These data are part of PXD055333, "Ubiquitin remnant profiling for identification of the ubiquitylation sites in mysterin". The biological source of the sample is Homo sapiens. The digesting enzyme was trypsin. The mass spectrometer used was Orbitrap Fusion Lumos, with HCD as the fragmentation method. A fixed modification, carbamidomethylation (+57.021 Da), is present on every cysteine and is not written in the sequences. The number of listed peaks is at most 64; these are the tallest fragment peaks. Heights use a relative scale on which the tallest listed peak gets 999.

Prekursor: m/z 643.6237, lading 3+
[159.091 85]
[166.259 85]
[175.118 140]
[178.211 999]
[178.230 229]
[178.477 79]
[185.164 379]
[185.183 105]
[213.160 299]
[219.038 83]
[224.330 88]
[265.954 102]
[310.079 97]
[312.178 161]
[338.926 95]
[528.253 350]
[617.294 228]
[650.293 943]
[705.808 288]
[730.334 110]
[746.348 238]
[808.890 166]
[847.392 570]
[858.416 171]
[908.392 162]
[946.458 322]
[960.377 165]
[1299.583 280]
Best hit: LSNWEPK[GG]DDAMSEHR (0.99)
Modifications: a diglycine remnant of ubiquitin on K7
Molecular formula: C80H121N25O29S
Error: +0.5 ppm
Explained intensity: 38%
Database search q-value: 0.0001
Observed mass: 1927.849 Da
Stretches of unproven order: S2-E5, P6-K7, A10-M11, S12-E13
Assignments:
650.293 → y10++
528.253 → y4+
705.808 → y11-H2O++
1299.583 → y10+
960.377 → y8+
908.392 → y14++
312.178 → y2+
175.118 → y1+
730.334 → y6+
159.091 → immonium W